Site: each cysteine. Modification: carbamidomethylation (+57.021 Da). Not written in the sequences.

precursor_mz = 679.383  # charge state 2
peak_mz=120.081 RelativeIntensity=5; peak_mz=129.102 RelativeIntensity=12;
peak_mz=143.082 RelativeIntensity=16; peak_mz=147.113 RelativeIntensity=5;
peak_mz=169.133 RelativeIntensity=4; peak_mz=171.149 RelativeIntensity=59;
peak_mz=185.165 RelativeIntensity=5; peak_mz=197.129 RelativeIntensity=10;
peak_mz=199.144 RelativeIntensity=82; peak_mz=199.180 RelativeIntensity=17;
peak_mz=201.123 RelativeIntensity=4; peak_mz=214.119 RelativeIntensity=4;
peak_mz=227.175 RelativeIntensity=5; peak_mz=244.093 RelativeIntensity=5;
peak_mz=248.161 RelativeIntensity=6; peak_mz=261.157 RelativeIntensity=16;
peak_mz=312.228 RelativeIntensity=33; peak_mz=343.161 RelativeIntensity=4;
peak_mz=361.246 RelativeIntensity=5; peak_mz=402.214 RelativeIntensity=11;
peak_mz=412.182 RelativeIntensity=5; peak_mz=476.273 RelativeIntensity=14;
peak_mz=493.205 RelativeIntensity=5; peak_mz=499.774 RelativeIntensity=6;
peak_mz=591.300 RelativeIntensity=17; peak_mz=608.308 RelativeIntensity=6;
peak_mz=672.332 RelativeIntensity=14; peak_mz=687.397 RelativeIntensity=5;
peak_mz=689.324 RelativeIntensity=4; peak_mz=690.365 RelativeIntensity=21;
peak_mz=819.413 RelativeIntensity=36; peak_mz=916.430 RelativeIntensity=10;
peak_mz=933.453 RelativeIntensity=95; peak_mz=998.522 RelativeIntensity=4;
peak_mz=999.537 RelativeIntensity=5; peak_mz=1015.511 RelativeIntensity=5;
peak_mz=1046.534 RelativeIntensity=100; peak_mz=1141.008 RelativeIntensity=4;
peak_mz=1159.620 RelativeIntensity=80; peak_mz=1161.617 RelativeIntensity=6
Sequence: VVILNEVDDLTK
Confidence in the match: secure, 99%
Modified residues: none | Chemical formula: C60H104N14O21 | Theoretical neutral mass: 1356.7500 Da | Bond coverage: 10 of 11 | Residues whose order the peaks leave open: none
Peak identities:
147.113  y1 +K
248.161  y2 +T
361.246  y3 +L
476.273  y4 +D
591.300  y5 +D
690.365  y6 +V
819.413  y7 +E
933.453  y8 +N
1046.534  y9 +L
1159.620  y10 +I
199.144  b2 +VV
312.228  b3 +I
129.102  y1-18
916.430  y8-17
171.149  a2
199.180  int. IL-28
227.175  int. IL
244.093  int. NE
343.161  int. NEV

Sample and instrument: The study covers Spodoptera frugiperda and Trichoplusia ni. Enzymatic digestion was performed using trypsin. Multiply charged fragments may be listed at their singly charged m/z, since the data were charge-deconvoluted.